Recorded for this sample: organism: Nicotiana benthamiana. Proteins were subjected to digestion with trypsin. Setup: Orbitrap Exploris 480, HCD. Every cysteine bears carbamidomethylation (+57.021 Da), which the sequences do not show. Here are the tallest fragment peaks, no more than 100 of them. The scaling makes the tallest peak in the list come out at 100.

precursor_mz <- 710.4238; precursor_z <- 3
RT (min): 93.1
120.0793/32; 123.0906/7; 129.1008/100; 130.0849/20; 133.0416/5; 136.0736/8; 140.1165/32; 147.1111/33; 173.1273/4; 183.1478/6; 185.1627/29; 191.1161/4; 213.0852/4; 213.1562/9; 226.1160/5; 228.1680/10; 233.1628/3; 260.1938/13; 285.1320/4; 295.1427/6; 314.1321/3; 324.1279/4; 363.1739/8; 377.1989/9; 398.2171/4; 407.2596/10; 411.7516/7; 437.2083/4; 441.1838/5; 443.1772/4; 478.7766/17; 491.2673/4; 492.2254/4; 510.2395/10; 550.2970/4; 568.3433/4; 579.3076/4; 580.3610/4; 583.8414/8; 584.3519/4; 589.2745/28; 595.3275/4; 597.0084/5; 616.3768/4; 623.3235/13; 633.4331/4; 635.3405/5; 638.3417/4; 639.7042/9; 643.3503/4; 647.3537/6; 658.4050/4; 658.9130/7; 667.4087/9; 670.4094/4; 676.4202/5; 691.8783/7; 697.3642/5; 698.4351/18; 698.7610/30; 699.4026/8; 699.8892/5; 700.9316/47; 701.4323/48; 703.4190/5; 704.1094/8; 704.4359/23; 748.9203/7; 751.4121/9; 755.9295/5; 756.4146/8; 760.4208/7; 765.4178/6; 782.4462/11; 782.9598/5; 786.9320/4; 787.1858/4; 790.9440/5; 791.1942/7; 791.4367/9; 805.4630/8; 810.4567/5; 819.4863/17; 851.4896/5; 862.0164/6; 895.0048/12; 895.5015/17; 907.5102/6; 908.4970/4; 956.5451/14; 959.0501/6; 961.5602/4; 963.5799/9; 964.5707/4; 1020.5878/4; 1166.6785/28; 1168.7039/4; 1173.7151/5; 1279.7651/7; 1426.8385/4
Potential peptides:
#1 IVKPQHFLPIHGELLFLK (confidence 0.99)
Modified residues: none | Error: -3.1 ppm | Bonds covered: 13 of 17 | Precursor neutral mass: 2128.250 Da | Order taken from the database: I1-V2, P4-Q5, P9-I10, G12-E13
Ions assigned: 120.0793: Imm-F | 129.1008: y1-H2O | 130.0849: y1-NH3 | 147.1111: y1 | 185.1627: a2 | 213.1562: b2 | 260.1938: y2 | 324.1279: int. HGE | 363.1739: int. PQH | 398.2171: int. HFL | 407.2596: y3 | 437.2083: int. IHGE | 478.7766: y8²⁺ | 491.2673: int. KPQH | 510.2395: int. PQHF | 583.8414: y10²⁺ | 597.0084: y15³⁺ | 623.3235: int. PQHFL | 633.4331: y5 | 639.7042: y16³⁺ | 703.4190: b6 | 748.9203: b13²⁺ | 782.4462: y13²⁺ | 805.4630: b14²⁺ | 819.4863: y7 | 862.0164: b15²⁺ | 895.0048: y15²⁺ | 895.5015: y15²⁺ M+1 | 956.5451: y8 | 959.0501: y16²⁺ | 963.5799: b8 | 1166.6785: y10 | 1173.7151: b10 | 1279.7651: y11 | 1426.8385: y12